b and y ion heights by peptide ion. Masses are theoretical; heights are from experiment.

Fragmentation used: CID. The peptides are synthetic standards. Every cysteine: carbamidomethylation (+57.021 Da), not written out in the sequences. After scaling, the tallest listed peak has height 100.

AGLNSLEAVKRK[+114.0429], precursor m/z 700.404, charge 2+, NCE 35
242.150 4 b3+
261.156 5 y1+
356.193 10 b4+
417.257 10 y2+
422.754 7 y6++
443.225 10 b5+
479.296 7 y7++
492.280 1 b10++
522.812 25 y8++
545.352 60 y3+
556.309 7 b6+
570.330 11 b11++
579.833 64 y9++
636.375 51 y10++
644.420 36 y4+
664.886 18 y11++
685.352 16 b7+
715.457 82 y5+
756.389 4 b8+
844.500 100 y6+
855.457 8 b9+
957.584 40 y7+
1044.616 29 y8+
1139.653 17 b11+
1158.659 11 y9+
1271.743 8 y10+

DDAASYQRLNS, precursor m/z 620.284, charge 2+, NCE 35
220.093 7 y2+
231.061 7 b2+
302.098 23 b3+
309.172 2 y5++
333.177 6 y3+
373.135 27 b4+
390.704 5 y6++
434.220 4 y7++
454.199 11 b8++
460.167 21 b5+
469.738 10 y8++
489.278 31 y4+
505.257 25 y9++
510.741 12 b9++
562.770 25 y10++
567.762 100 b10++
751.289 28 b7+
780.400 40 y6+
867.432 65 y7+
907.390 22 b8+
938.469 18 y8+
1009.506 3 y9+
1020.474 57 b9+

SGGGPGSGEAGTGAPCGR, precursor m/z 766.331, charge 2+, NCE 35
392.171 2 y3+
413.178 2 b6+
489.224 100 y4+
500.210 3 b7+
560.261 12 y5+
617.282 29 y6+
637.283 41 y14++
665.794 19 y15++
686.274 7 b9+
694.305 14 y16++
718.330 12 y7+
722.815 4 y17++
757.311 45 b10+
775.352 29 y8+
814.333 2 b11+
846.389 27 y9+
915.380 6 b12+
972.402 4 b13+
975.431 7 y10+
1032.453 28 y11+
1043.439 35 b14+
1119.485 9 y12+
1140.492 1 b15+
1176.506 3 y13+
1273.559 4 y14+
1300.522 3 b16+
1357.544 2 b17+

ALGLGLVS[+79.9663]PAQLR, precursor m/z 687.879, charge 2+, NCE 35
242.150 12 b3+
288.203 10 y2+
355.234 10 b4+
412.255 16 b5+
416.262 9 y3+
425.713 3 y7++
482.255 4 y8++
487.299 5 y4+
510.766 4 y9++
525.340 38 b6+
567.308 19 y10++
584.352 61 y5+
595.818 73 y11++
624.408 42 b7+
652.360 7 y12++
751.350 100 y6+
791.406 5 b8+
850.418 74 y7+
959.496 4 b10+
963.502 18 y8+
1020.524 62 y9+
1087.555 7 b11+
1190.629 4 y11+
1200.639 7 b12+

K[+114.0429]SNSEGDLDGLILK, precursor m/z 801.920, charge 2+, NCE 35
260.197 16 y2+
330.177 16 b2+
373.281 26 y3+
444.220 16 b3+
486.365 7 y4+
531.252 12 b4+
543.386 80 y5+
559.241 2 b10++
580.314 2 y11++
615.784 7 b11++
658.413 29 y6+
660.295 47 b5+
672.326 6 b12++
680.851 2 y13++
717.316 5 b6+
728.868 6 b13++
771.497 44 y7+
832.343 25 b7+
886.524 15 y8+
943.546 100 y9+
945.427 21 b8+
1060.454 44 b9+
1072.589 34 y10+
1117.476 4 b10+
1159.620 45 y11+
1230.560 25 b11+
1273.663 57 y12+
1343.644 38 b12+
1360.695 14 y13+
1456.728 17 b13+

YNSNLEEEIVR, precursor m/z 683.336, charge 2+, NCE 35
274.187 15 y2+
278.114 28 b2+
365.146 6 b3+
387.271 14 y3+
444.245 4 y7++
479.188 5 b4+
516.314 24 y4+
544.783 2 y9++
592.273 23 b5+
601.804 6 y10++
645.357 48 y5+
721.315 6 b6+
774.399 100 y6+
850.358 4 b7+
887.483 35 y7+
979.400 3 b8+
1001.526 25 y8+
1088.558 82 y9+
1092.484 5 b9+
1191.553 8 b10+
1202.601 4 y10+

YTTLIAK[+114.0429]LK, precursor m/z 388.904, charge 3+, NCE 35
130.602 3 y2++
147.113 10 y1+
251.671 9 y3++
260.197 41 y2+
265.118 27 b2+
287.190 46 y4++
343.732 20 y5++
366.166 3 b3+
400.274 3 y6++
450.797 51 y7++
453.258 6 b7++
479.250 55 b4+
501.321 15 y8++
502.335 66 y3+
509.800 1 b8++
573.372 100 y4+
592.334 31 b5+
663.371 4 b6+
686.456 16 y5+
799.540 1 y6+
905.509 1 b7+